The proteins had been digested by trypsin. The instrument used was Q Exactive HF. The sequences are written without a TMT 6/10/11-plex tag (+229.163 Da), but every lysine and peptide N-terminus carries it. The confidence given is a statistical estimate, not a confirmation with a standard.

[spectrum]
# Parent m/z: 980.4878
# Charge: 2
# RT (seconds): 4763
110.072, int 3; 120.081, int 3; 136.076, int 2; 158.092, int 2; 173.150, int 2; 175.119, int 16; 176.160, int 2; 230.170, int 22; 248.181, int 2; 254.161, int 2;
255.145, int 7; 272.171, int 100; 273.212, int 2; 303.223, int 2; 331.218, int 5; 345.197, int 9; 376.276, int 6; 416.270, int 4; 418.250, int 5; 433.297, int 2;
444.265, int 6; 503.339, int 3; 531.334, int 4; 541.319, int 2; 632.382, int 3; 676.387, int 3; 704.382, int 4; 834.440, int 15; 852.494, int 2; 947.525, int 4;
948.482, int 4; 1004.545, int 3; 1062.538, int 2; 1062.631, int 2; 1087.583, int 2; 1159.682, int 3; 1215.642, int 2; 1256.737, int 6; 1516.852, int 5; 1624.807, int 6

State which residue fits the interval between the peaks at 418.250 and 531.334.
The observed gap, 113.084, agrees with the residue mass of leucine or isoleucine (L/I), 113.084.

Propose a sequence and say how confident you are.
{"TSITSDIGM(ox)QFFDPR": "confident"}

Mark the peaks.
mz,ion
120.081,immonium F
158.092,y1-NH3
175.119,y1
230.170,whole tag
254.161,y2-H2O
255.145,y2-NH3
272.171,y2
303.223,a1
331.218,b1
418.250,b2
503.339,a3
531.334,b3
632.382,b4
834.440,b6
947.525,b7
948.482,p-CH4SO++
1004.545,b8
1062.538,y9-CH4SO
1087.583,b9-CH4SO
1215.642,b10-CH4SO
1624.807,b13-CH4SO

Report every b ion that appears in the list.
b1, b2, b3, b4, b6, b7 and b8.

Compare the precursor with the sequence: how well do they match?
Expected m/z 980.4878; deviation 0.0 ppm.

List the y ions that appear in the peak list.
y1 and y2.

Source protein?
Beta-sarcoglycan (SGCB, A0A9L0RBS9), residues 163 to 177.